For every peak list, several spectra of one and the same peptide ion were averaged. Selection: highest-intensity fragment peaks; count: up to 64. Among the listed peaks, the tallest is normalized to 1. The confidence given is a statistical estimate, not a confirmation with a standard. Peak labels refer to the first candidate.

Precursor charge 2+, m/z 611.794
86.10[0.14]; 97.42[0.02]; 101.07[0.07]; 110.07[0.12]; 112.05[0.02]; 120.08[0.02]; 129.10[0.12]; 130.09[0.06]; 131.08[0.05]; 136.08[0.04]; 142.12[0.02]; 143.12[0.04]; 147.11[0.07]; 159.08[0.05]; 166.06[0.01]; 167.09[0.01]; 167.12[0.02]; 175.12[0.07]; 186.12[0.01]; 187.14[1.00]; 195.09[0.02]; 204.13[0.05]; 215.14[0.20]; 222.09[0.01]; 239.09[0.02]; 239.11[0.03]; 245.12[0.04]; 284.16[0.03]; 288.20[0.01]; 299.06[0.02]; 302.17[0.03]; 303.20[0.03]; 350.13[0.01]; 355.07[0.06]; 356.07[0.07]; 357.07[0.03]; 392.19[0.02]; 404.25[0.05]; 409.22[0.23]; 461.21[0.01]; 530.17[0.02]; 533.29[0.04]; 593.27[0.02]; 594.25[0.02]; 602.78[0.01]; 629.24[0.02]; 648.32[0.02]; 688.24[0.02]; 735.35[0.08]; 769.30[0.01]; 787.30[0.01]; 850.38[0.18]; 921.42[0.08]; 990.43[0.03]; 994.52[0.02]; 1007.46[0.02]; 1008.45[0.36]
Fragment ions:
86.10	immonium L/I
129.10	y1-H2O
130.09	y1-NH3
131.08	internal-SA-CO
147.11	y1
159.08	internal-SA
186.12	y2-H2O
187.14	a2
204.13	y2
215.14	b2
284.16	b3-H2O
302.17	b3
303.20	y3
404.25	y4
461.21	y9++
533.29	y5
602.78	precursor-H2O++
648.32	y6
735.35	y7
850.38	y8
921.42	y9
990.43	y10-H2O
1008.45	y10
Peptide: TISAN(deam)SDETVGK
Estimated probability: 99%
PTMs: deamidation on N5 | Molecular formula: C49H83N13O23 | Monoisotopic mass: 1221.5725 Da | Protein match: Chaperonin GroEL (groEL, P0A6F5) | Residues: 149-160

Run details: Organism: Escherichia coli. Fragmentation = HCD.